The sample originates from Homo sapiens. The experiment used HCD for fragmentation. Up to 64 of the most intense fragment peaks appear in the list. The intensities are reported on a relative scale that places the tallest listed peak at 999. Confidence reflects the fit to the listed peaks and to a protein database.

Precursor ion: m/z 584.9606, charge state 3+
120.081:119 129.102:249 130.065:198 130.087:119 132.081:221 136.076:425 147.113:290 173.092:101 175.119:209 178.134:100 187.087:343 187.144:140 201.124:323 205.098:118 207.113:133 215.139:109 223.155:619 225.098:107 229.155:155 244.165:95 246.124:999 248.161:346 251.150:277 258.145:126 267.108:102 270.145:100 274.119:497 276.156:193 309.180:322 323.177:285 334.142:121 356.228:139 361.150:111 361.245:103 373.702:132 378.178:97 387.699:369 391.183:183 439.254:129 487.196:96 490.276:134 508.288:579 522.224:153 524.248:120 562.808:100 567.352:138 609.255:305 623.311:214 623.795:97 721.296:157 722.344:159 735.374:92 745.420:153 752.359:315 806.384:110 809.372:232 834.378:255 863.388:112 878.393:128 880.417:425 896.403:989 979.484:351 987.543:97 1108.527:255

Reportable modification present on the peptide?
No modifications to list.

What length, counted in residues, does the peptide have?
Length: 15 residues.

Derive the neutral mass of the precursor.
Subtract 1.00728 from the m/z and multiply the result by 3: 1751.860 Da.

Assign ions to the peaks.
120.081: Imm-F, 175.119: y1+, 223.155: a2+, 251.150: b2+, 258.145: int(GLS), 323.177: b6++, 387.699: b7++, 490.276: b5-H2O+, 508.288: b5+, 623.311: y5+, 752.359: y6+, 863.388: y7-NH3+, 880.417: y7+, 979.484: y8+, 1108.527: y9+

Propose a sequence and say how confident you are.
HIGLSHEVQEDFSVR (almost certain)